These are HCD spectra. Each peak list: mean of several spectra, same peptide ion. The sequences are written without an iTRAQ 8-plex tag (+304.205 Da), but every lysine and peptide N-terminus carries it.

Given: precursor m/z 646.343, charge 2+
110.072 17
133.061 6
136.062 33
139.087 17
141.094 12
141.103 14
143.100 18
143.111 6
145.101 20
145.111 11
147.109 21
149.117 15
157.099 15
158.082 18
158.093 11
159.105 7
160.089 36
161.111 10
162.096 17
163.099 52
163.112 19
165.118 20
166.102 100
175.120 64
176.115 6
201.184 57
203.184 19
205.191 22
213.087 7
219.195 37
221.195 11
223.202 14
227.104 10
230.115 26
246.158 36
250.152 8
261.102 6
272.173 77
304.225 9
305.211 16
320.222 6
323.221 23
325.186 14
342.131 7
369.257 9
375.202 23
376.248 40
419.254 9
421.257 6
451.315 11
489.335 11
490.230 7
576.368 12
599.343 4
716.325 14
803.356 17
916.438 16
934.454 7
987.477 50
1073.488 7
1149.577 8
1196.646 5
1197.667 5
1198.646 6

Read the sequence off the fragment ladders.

The neutral mass calculated from the precursor m/z 646.343 and charge 2+ is 1290.671 Da.

Start at 19.018 (water plus a proton) and follow the y series from the C-terminus:
y1 175.120: +156.102 = R
y2 246.158: +71.038 = A
y3 375.202: +129.044 = E
y4 490.230: +115.028 = D
y6 716.325: +226.095 = a gap consistent with E + P
y7 803.356: +87.031 = S
y8 916.438: +113.082 = L/I
What is left from the last y ion to MH+: 375.24 = A with the terminal +304.21

From the N-terminus, the b series, with one proton (1.007) as its origin:
b1 376.248: +375.241 = A with the terminal +304.21
b2 489.335: +113.087 = L/I
b3 576.368: +87.033 = S

Result: ALS<gap 226.095>DEAR, incomplete where a mass is shown. L = Leu or Ile.

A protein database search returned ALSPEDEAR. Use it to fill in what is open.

PE accounts for the 226.095 gap (calc. 226.095).
Peptide mass: 1290.672 Da (calculated).

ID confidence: 0.99
Annotation: {"158.093": "y1-NH3", "175.120": "y1", "246.158": "y2", "305.211": "whole tag", "342.131": "int PED", "375.202": "y3", "376.248": "b1", "489.335": "b2", "490.230": "y4", "576.368": "b3", "716.325": "y6", "803.356": "y7", "916.438": "y8"}